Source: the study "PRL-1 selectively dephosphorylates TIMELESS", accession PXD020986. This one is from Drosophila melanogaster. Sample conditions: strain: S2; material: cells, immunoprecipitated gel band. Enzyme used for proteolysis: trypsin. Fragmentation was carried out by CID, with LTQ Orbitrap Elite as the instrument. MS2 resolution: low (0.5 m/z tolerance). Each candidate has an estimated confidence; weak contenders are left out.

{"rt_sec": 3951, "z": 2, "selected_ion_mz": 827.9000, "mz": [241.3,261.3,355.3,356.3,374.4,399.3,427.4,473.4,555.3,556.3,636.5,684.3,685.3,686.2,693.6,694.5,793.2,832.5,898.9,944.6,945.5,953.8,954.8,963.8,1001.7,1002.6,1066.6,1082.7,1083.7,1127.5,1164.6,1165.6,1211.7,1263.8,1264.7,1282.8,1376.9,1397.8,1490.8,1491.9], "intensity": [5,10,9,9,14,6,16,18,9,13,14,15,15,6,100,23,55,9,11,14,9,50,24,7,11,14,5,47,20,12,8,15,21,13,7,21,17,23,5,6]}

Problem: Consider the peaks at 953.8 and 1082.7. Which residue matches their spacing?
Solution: The two peaks differ by 128.9; this matches glutamate (E), residue mass 129.0.

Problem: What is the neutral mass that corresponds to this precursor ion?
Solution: The neutral mass is 1653.785 Da, from (m/z − 1.00728) × 2.

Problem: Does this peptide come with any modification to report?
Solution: No, none.

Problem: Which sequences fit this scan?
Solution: QEDAEEFLGYVLNK (99%)

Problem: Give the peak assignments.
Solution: b_2-NH3 241.3 | y_2 261.3 | b_3-H2O 355.3 | y_3 374.4 | b_4-NH3 427.4 | y_4 473.4 | b_5-H2O 555.3 | b_5-NH3 556.3 | y_5 636.5 | b_6-H2O 684.3 | y_6 693.6 | y_6 isotope 694.5 | b_7-NH3 832.5 | b_8-H2O 944.6 | y_8 953.8 | y_8 isotope 954.8 | b_9-H2O 1001.7 | b_9-NH3 1002.6 | y_9 1082.7 | y_9 isotope 1083.7 | b_10-H2O 1164.6 | b_10-NH3 1165.6 | y_10 1211.7 | b_11-H2O 1263.8 | y_11 1282.8 | y_12 1397.8 | b_13-H2O 1490.8 | b_13-NH3 1491.9

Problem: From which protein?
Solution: ubiquitinyl hydrolase 1 (Usp10, Q9W0L7), residues 1224 to 1237.